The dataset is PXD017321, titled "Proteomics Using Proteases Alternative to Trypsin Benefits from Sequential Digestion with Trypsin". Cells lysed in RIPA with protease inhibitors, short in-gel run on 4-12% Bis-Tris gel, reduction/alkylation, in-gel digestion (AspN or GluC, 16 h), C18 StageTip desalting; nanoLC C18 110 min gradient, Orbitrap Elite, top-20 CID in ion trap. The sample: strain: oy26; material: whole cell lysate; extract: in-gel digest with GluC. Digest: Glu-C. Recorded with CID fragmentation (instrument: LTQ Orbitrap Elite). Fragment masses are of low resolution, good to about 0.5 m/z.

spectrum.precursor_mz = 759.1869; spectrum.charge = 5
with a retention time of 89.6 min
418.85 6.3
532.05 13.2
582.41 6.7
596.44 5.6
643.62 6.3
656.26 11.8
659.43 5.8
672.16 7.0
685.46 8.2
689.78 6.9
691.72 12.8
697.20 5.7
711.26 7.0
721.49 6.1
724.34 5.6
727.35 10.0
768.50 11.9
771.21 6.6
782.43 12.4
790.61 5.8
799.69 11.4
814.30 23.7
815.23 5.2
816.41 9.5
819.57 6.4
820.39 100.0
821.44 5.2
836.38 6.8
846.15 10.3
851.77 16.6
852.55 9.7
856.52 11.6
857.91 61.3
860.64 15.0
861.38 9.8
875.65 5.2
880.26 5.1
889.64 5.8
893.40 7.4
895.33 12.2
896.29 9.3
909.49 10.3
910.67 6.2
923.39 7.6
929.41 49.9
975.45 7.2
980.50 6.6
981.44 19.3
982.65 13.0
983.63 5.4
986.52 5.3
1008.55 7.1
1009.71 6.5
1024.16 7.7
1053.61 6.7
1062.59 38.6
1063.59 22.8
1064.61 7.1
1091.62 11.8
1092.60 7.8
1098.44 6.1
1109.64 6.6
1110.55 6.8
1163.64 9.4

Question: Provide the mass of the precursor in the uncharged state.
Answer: From (m/z − 1.00728) × 5 we get 3790.898 Da.

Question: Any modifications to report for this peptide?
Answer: Yes, it is modified: cyclisation to pyroglutamate on the N-terminus and carbamidomethylation on C4.

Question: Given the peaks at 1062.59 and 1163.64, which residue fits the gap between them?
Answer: gap=101.05; residue=threonine (T); residue mass=101.05

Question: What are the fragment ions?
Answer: y8(2+) at 532.05, y11(2+) at 691.72, b6 at 724.34, y13(2+) at 799.69, y6 at 836.38, y21(3+) at 857.91, y22(3+) or b16(2+) at 895.33, b8 at 909.49, b8 13C at 910.67, b9 at 1008.55, y8 at 1062.59, y8 13C at 1063.59, b10-18 at 1091.62, b10 at 1109.64, y9 at 1163.64

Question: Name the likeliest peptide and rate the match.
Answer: [Gln->pyro-Glu]-QIEC[Carbamidomethyl]PLKGVTLLNSPRYNKDTAFTPEERQKFE
Probability: 99%
Runners-up: -

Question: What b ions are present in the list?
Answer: b6, b8, b9 and b10.

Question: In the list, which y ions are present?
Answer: y6, y8, y9, y11, y13 and y21.